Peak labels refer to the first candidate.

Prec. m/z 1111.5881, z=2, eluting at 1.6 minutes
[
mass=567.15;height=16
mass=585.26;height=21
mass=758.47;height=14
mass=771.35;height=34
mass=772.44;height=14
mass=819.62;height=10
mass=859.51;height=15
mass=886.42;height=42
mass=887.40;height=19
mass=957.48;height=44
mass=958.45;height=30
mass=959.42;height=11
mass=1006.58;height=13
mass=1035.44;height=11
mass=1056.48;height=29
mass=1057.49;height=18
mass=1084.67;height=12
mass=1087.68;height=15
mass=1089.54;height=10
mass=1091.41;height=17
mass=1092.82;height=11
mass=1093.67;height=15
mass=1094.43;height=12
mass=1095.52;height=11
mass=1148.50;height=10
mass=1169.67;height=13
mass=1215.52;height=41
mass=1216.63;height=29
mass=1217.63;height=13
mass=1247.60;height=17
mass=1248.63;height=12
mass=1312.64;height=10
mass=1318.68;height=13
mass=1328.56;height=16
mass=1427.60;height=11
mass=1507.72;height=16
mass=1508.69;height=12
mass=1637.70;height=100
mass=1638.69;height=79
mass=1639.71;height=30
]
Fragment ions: 771.35 (y7), 886.42 (y8 +D), 957.48 (y9 +A), 1056.48 (y10 +V), 1169.67 (y11 +L), 1312.64 (y12 +E(me)), 1427.60 (y13 +D), 1637.70 (y15 +PL), 819.62 (y15++), 585.26 (b6), 567.15 (b6-H2O), 1035.44 (b10-H2O), 1148.50 (b11-H2O), 1247.60 (b12-H2O), 1318.68 (b13-H2O), 772.44 (y7 iso1), 887.40 (y8 iso1), 958.45 (y9 iso1), 1057.49 (y10 iso1), 1248.63 (b12-H2O iso1), 1638.69 (y15 iso1)
Proposed peptide: IADATLPLDE(me)LVADPVEAVEK
Probability: 0.40
Runners-up: -

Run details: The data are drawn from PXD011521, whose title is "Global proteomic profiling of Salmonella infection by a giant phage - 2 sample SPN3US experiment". enzyme=trypsin. Data acquired on LTQ Orbitrap Velos. Fragment masses are of low resolution, good to about 0.5 m/z.